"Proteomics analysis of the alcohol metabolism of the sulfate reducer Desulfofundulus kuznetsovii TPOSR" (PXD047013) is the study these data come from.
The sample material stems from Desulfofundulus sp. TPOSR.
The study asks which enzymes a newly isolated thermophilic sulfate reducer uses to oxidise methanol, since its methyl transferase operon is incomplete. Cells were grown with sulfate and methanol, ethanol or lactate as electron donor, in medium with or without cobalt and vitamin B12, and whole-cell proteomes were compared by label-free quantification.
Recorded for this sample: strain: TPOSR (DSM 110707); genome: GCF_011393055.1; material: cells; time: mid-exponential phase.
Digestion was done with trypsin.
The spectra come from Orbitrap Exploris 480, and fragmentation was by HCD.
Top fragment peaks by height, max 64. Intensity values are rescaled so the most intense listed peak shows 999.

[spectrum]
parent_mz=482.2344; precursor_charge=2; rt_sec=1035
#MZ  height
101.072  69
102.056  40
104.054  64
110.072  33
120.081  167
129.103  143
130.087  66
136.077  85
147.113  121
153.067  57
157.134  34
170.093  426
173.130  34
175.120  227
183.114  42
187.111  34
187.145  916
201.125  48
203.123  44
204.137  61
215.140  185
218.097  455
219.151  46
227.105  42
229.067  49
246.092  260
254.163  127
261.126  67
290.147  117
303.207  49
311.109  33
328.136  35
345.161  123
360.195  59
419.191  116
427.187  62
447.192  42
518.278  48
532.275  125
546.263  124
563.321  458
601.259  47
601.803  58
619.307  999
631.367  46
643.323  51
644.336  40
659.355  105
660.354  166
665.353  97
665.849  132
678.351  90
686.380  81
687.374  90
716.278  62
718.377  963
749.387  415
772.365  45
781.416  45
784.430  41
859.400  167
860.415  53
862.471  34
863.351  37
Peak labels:
- 102.056: Imm-E
- 104.054: Imm-M
- 175.120: y1
- 218.097: a2
- 229.067: b2-NH3
- 246.092: b2
- 290.147: y2
- 328.136: b3-NH3
- 345.161: b3
- 419.191: y3
- 532.275: y4
- 619.307: y5
- 718.377: y6
Likeliest peptide: NMVSLEDR (0.99)
Modified residues: none
Elemental formula: C38H66N12O15S
Bond coverage: 6 of 7
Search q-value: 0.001
Precursor neutral mass: 962.454 Da
Residues whose order the peaks leave open: N1-M2